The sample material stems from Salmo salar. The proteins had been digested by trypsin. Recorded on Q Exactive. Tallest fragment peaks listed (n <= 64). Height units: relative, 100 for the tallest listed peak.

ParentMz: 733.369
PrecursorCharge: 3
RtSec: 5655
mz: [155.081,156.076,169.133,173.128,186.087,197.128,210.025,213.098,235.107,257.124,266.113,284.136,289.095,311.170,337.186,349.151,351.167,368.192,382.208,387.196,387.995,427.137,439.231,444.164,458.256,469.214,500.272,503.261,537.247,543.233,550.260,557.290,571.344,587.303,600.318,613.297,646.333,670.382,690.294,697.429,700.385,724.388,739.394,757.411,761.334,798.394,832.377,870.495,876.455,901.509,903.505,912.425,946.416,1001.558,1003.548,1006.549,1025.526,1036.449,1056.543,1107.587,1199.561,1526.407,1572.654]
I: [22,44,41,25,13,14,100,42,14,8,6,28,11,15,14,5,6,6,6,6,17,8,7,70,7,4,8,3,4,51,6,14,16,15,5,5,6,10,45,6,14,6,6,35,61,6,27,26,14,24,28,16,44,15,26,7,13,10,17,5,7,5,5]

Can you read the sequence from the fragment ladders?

Precursor (3+) at m/z 733.369: neutral mass 2197.085 Da.

Here is the y series, read from the C-terminus and starting from water plus a proton (19.018):
y1 156.076: +137.058 = H
y2 213.098: +57.022 = G
y3 284.136: +71.038 = A
y4 444.164: +160.028 = C(+57.02)
y5 543.233: +99.069 = V
y6 690.294: +147.061 = F
y7 761.334: +71.040 = A
y8 832.377: +71.043 = A
y9 946.416: +114.039 = N
y 1199.561: +253.145 = possibly P + R
MH+ - last y ion: 998.53 = residues not identified by this step

b series, N-terminal residue first, counted from a proton (1.007):
b 458.256: +457.249 = residues not identified by this step
b 587.303: +129.047 = E
b 700.385: +113.082 = L/I
b 757.411: +57.026 = G
b 870.495: +113.084 = L/I
b 1056.543: +186.048 = possibly A + D, or E + G

Across the two ladders, b 870.495 to the complement of y 1199.561: 129.04 = E
Across the two ladders, b 1056.543 to the complement of y 1199.561: 57.00 = G
Across the two ladders, b 1056.543 to the complement of y 946.416: 196.14 = possibly P + V

These steps get as far as <gap 457.249>ELGLEG<gap 196.14>NAAFVC(cam)AGH, leaving the gaps open. I and L are not distinguished.

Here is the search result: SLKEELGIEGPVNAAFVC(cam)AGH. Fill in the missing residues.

The gap of 457.249 is SLKE, calculated 457.254.
The gap of 196.14 is PV, calculated 196.121.
The peptide's calculated mass is 2197.084 Da.

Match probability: 0.99
Explained peaks: internal GP at 155.081; y1 at 156.076; internal PV-28 at 169.133; a2 at 173.128; internal NA at 186.087; internal PV at 197.128; y2 at 213.098; internal NAA at 257.124; y3 at 284.136; internal C(cam)AG at 289.095; internal PVN at 311.170; internal GPVN at 368.192; internal PVNA at 382.208; y4 at 444.164; b4 at 458.256; b9^2 at 500.272; y5 at 543.233; b5 at 587.303; y6 at 690.294; b6 at 700.385; b7-18 at 739.394; b7 at 757.411; y7 at 761.334; y8 at 832.377; b8 at 870.495; y9 at 946.416; b10 at 1056.543; y12 at 1199.561